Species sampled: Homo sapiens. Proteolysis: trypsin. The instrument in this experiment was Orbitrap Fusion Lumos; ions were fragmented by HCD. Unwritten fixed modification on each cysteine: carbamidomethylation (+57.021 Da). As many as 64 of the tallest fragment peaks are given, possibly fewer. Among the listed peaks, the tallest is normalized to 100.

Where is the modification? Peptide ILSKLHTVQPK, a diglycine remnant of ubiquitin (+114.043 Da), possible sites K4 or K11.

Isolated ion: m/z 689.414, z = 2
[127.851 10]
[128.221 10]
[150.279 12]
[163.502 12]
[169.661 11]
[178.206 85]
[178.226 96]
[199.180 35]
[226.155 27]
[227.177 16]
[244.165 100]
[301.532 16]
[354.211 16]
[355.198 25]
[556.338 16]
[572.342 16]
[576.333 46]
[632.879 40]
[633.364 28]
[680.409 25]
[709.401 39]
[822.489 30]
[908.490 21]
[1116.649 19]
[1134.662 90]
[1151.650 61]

The site is K4: ILSK[GG]LHTVQPK. Placement on K4 fits y2 at 244.165, y6 at 709.401 and b9 at 1134.662; placement on K11 does not.

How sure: confident, 99%
Annotation:
244.165 y2
1134.662 b9
1151.650 y9
576.333 y9²⁺
632.879 y10²⁺
709.401 y6
199.180 a2
822.489 y7
226.155 y2-H2O
680.409 p-H2O²⁺
355.198 y6²⁺
1116.649 b9-H2O
227.177 b2
556.338 b4
572.342 y5